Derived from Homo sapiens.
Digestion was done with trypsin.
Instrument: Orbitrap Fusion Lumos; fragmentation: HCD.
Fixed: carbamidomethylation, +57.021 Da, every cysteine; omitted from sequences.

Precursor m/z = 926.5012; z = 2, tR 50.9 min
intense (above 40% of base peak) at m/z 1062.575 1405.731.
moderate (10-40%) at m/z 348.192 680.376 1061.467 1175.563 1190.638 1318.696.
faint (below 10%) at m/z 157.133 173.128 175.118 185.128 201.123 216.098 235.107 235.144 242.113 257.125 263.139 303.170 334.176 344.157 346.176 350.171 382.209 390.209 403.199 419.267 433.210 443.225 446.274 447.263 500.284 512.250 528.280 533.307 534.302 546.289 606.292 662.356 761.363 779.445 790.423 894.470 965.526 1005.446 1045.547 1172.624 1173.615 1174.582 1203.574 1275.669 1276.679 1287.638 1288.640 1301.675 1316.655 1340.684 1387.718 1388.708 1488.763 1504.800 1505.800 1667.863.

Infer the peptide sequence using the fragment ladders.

Precursor m/z 926.5012 at 2+ works out to 1850.988 Da neutral mass.

The y-ion series, read from the C-terminus, with a start of 19.018 (water plus a proton):
y1 175.118: +156.100 = R
y? 446.274: +271.156 = an unresolved gap
y? 533.307: +87.033 = S
y? 680.376: +147.069 = F
y? 779.445: +99.069 = V
y? 965.526: +186.081 = W
y? 1062.575: +97.049 = P
y? 1190.638: +128.063 = Q
y? 1318.696: +128.058 = Q
y? 1405.731: +87.035 = S
y? 1504.800: +99.069 = V
y? 1667.863: +163.063 = Y
From the final y ion to the whole peptide (MH+): 184.13 = possibly A + L/I (order not shown)

b series (read from the N-terminus; start 1.007, a proton):
b2 185.128: +184.121 = possibly A + L/I (order not shown)
b3 348.192: +163.064 = Y
b4 447.263: +99.071 = V
b6 662.356: +215.093 = possibly N + T, or Q + S (order not shown)
b? 1172.624: +510.268 = an unresolved gap

Putting the steps together: [gap 184.121]YVSQQPWVFS[gap 271.156]R. This is not a full sequence.

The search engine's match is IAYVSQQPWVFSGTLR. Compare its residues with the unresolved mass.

- IA: calculated 184.121, observed 184.121
- GTL: calculated 271.153, observed 271.156
Calculated mass 1850.968 Da; observed 1850.988 Da.

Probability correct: 0.90
Identified fragments: y9 1062.575; y12 1405.731; b3 348.192; y10 1190.638; y6 680.376; y11 1318.696; b2 185.128; y13 iso1 1505.800; y13 1504.800; YV-CO internal 235.144; y10-NH3 1173.615; y5 533.307; b12-H2O 1388.708; y7 779.445; y8 965.526; SQQ internal 344.157; b11-H2O 1301.675; b4 447.263; y1 175.118; a4 419.267; SQ internal 216.098; YV internal 263.139; AY internal 235.107; AYV internal 334.176; y9-NH3 1045.547; y4 446.274; b10 1172.624; a2 157.133; QQ internal 257.125; b6 662.356; y12-H2O 1387.718; y14 1667.863; VSQQ internal 443.225; YVS internal 350.171